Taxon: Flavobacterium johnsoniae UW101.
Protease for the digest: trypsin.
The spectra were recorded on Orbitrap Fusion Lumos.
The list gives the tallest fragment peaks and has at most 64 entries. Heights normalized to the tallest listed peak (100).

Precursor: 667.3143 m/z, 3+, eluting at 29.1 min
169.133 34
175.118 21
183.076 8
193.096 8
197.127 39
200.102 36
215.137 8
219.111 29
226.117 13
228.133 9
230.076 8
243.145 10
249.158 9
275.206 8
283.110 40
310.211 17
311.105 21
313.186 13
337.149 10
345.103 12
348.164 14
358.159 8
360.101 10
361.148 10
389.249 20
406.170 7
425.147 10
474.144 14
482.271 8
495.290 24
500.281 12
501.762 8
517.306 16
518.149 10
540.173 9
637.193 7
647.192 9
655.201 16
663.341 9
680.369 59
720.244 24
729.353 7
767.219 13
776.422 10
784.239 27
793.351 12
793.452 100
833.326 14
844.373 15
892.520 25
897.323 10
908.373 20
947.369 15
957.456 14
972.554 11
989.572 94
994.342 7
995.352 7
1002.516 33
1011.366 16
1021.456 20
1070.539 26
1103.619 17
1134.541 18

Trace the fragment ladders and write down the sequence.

Precursor (3+) at m/z 667.3143: neutral mass 1998.921 Da.

The y series goes from the C-terminus, and its starting value is water plus a proton (19.018):
y2 275.206: +256.188 = tentatively K + K
y3 389.249: +114.043 = N
y4 517.306: +128.057 = Q
y5 680.369: +163.063 = Y
y6 793.452: +113.083 = L/I
y7 892.520: +99.068 = V
y8 989.572: +97.052 = P
y9 1103.619: +114.047 = N
Step from the last y ion to MH+: 896.31 = an unresolved gap

b fragments, read from the N-terminus, starting with one proton (1.007):
b2 311.105: +310.098 = tentatively M(+15.99) + Y, order unknown
b3 425.147: +114.042 = N
b4 540.173: +115.026 = D
b5 655.201: +115.028 = D
b6 784.239: +129.038 = E
b7 897.323: +113.084 = L/I
b8 1011.366: +114.043 = N

Sequence with mass gaps: [gap 310.098]NDDELNPVLYQN[gap 256.188]. Mass does not tell L from I, so L stands for either.

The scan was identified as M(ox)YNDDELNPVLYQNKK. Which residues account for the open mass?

310.098 Da is M(ox)Y, whose residues add up to 310.099.
256.188 Da is KK, whose residues add up to 256.190.
The peptide's calculated mass is 1998.936 Da.

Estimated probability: 99%
Annotated peaks: y(2) at 275.21; y(3) at 389.25; y(4) at 517.31; y(5) at 680.37; y(6) at 793.45; y(7) at 892.52; y(8) at 989.57; y(8)(2+) at 495.29; y(9) at 1103.62; b(2) at 311.11; b(3) at 425.15; b(4) at 540.17; b(5) at 655.20; b(6) at 784.24; b(7) at 897.32; b(8) at 1011.37; y(4)-17 at 500.28; y(5)-17 at 663.34; y(6)-17 at 776.42; y(8)-17 at 972.55; b(3)-64 at 361.15; b(5)-18 at 637.19; b(6)-64 at 720.24; b(6)-17 at 767.22; b(7)-64 at 833.33; b(8)-64 at 947.37; b(8)-17 at 994.34; a(2) at 283.11; internal PV-28 at 169.13; internal PV at 197.13; internal LN at 228.13; internal ND at 230.08; internal NK at 243.15; internal PVL at 310.21; internal NDD at 345.10; internal DEL at 358.16; internal DDE at 360.10; internal YQN at 406.17; internal NDDE at 474.14; b(8)-17 isotope at 995.35